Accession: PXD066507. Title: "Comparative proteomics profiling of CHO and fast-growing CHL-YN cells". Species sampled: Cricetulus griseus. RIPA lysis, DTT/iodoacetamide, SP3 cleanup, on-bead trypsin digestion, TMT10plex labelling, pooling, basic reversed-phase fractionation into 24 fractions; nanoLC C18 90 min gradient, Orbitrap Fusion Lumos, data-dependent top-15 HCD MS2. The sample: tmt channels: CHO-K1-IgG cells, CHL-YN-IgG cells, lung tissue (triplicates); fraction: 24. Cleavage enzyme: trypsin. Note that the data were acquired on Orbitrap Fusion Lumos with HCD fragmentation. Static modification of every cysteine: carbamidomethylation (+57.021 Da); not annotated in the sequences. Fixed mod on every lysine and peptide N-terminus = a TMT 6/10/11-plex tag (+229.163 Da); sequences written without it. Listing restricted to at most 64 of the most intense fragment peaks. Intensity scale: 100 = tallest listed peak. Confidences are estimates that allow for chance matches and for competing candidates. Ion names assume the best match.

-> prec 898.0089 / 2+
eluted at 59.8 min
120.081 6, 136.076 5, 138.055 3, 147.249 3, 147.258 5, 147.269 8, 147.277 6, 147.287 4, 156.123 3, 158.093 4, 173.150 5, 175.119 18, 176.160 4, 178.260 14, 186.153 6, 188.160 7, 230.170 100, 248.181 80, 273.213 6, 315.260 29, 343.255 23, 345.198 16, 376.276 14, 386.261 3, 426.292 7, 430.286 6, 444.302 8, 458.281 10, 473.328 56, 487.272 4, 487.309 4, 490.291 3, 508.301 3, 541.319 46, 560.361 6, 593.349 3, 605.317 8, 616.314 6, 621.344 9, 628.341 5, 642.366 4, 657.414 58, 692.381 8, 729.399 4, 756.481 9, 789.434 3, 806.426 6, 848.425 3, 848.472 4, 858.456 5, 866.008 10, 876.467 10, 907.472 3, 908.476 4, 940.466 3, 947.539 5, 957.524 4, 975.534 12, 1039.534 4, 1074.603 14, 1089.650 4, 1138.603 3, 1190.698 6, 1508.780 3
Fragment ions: 120.081 = F immonium, 230.170 = intact tag, 315.260 = a1, 343.255 = b1, 376.276 = y1, 426.292 = b2-CH4SO, 473.328 = y2, 490.291 = b2, 541.319 = b3-CH4SO, 560.361 = y3, 605.317 = b3, 642.366 = b4-CH4SO, 657.414 = y4, 756.481 = y5, 789.434 = b5-CH4SO, 866.008 = precursor-CH4SO(2+), 876.467 = b6-CH4SO, 940.466 = b6, 975.534 = b7-CH4SO, 1039.534 = b7, 1074.603 = b8-CH4SO, 1089.650 = y8, 1138.603 = b8, 1190.698 = y9
Match: IM[Oxidation]N[Deamidated]TFSVVPSPK (99%)
PTMs: oxidation on M2 and deamidation on N3
Calculated monoisotopic mass: 1794.0003 Da
Explained intensity: 59%
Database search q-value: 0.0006
Precursor neutral mass: 1794.003 Da